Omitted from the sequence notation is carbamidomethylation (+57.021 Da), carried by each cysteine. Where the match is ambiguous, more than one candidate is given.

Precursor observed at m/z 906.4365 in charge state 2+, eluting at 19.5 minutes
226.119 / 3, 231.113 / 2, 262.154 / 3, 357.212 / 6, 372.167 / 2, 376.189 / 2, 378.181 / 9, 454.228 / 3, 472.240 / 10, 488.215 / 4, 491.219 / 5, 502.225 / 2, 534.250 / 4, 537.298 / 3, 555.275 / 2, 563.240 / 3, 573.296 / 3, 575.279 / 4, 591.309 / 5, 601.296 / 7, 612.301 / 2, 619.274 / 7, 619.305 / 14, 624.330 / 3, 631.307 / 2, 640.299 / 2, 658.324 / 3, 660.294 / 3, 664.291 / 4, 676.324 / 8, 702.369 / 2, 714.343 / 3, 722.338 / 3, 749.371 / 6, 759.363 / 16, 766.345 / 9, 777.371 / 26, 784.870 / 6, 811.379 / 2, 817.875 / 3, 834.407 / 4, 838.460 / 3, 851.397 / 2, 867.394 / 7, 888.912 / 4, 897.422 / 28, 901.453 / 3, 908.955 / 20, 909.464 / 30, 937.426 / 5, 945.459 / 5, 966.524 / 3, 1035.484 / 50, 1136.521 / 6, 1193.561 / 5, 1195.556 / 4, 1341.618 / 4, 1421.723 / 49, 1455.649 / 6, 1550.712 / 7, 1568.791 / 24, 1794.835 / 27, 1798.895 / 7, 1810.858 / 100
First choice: GSVLDFGTPATFQDNSR (high)
Share of listed intensity explained: 42% | Bonds covered: 13 of 16 | Protein match: Outer membrane autotransporter barrel domain protein (Amuc_0687, B2UPY9) | Organism: Akkermansia muciniphila | Order not shown by the fragments: G1-S2, P9-A10, S16-R17
Peak annotations: [(262.15, "y2"), (376.19, "y3"), (491.22, "y4"), (619.27, "y5"), (766.35, "y6"), (867.39, "y7"), (1035.48, "y9"), (1136.52, "y10"), (1455.65, "y13"), (784.87, "y14^2+"), (834.41, "y15^2+"), (357.21, "b4"), (472.24, "b5"), (619.31, "b6"), (676.32, "b7"), (777.37, "b8"), (945.46, "b10"), (1193.56, "b12"), (1550.71, "b15"), (226.12, "b3-H2O"), (454.23, "b5-H2O"), (601.30, "b6-H2O"), (658.32, "b7-H2O"), (759.36, "b8-H2O"), (591.31, "a6"), (897.42, "p-H2O^2+"), (660.29, "internal PATFQD")]

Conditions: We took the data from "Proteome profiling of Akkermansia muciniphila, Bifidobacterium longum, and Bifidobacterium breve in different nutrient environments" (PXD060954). Source organism: Akkermansia muciniphila ATCC BAA-835. The proteins underwent trypsin digestion. Instrument used: timsTOF Pro.